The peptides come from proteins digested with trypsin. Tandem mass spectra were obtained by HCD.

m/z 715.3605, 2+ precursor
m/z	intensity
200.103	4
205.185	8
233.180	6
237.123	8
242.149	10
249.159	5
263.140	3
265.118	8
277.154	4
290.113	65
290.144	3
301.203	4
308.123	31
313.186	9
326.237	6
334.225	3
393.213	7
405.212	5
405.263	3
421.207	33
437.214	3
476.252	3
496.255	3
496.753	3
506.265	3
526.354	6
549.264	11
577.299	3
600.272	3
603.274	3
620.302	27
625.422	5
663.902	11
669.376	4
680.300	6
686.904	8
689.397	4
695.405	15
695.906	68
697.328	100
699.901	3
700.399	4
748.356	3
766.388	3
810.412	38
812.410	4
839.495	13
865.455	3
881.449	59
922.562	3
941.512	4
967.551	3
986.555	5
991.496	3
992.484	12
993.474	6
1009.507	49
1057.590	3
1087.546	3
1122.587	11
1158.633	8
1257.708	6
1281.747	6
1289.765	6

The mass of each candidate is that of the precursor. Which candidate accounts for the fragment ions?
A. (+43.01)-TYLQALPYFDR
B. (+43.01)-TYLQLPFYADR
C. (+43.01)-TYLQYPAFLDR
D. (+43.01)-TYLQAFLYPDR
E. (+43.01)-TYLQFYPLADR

Pick A, (+43.01)-TYLQALPYFDR. Looking at matched b and y ions, we get 12 for A, 7 for B, 7 for C, 9 for D and 7 for E.

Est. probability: 0.99
Assigned peaks: y5 697.328, b2-H2O 290.113, y7 881.449, y8 1009.507, y6 810.412, b3 421.207, b2 308.123, b5 620.302, y8-NH3 992.484, y9 1122.587, b4 549.264, LQ internal 242.149, LQA internal 313.186, a3 393.213, y5-NH3 680.300, YLQ internal 405.212, YL-CO internal 249.159, YL internal 277.154, QA internal 200.103, y8-H2O 991.496, y3 437.214, y2 290.144, y8-H2O++ isotope 496.753, y4 600.272, b5-NH3 603.274, YLQA internal 476.252, y8-H2O++ 496.255